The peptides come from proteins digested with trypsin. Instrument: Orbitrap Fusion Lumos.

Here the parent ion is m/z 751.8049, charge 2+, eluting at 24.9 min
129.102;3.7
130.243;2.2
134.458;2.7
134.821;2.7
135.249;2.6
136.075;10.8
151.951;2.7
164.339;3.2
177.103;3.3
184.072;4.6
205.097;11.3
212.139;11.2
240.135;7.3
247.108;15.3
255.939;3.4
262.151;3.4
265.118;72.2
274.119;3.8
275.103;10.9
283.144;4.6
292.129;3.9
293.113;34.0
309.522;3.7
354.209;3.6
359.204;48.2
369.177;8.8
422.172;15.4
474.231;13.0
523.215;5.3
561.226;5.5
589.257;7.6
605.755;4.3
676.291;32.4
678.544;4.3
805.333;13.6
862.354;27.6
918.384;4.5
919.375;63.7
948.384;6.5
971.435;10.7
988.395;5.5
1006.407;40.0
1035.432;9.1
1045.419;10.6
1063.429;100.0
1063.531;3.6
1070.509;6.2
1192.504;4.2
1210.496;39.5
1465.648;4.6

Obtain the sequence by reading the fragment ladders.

Precursor m/z 751.8049 at 2+ works out to 1501.595 Da neutral mass.

y ladder as read from the C-terminus, with water plus a proton (19.018) as the base:
y? 359.204: +340.186 = residues left unassigned
y? 474.231: +115.027 = D
y? 589.257: +115.026 = D
y? 676.291: +87.034 = S
y? 805.333: +129.042 = E
y? 862.354: +57.021 = G
y? 919.375: +57.021 = G
y? 1006.407: +87.032 = S
y? 1063.429: +57.022 = G
y? 1210.496: +147.067 = F
Last y ion to whole peptide (MH+): 292.11 = a gap that may be E + Y (this step gives no order)

Result: <gap 292.11>FGSGGESDD<gap 340.186>, incomplete where a mass is shown.

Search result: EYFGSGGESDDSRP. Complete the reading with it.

EY accounts for the 292.11 gap (calc. 292.106).
SRP accounts for the 340.186 gap (calc. 340.186).
Peptide mass: 1501.596 Da (calculated).

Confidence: 0.99
Explained peaks: {"1063.43": "y11", "265.12": "a2", "919.38": "y9", "359.20": "y3", "1006.41": "y10", "1210.50": "y12", "293.11": "b2", "676.29": "y6", "862.35": "y8", "422.17": "b3-18", "805.33": "y7", "474.23": "y4", "205.10": "int(FG)", "275.10": "b2-18", "136.08": "immonium Y", "1045.42": "y11-18", "589.26": "y5", "988.40": "y10-18", "523.22": "y11-18^2+", "605.76": "y12^2+", "292.13": "int(FGS)", "274.12": "int(FGS-18)", "177.10": "int(FG-28)"}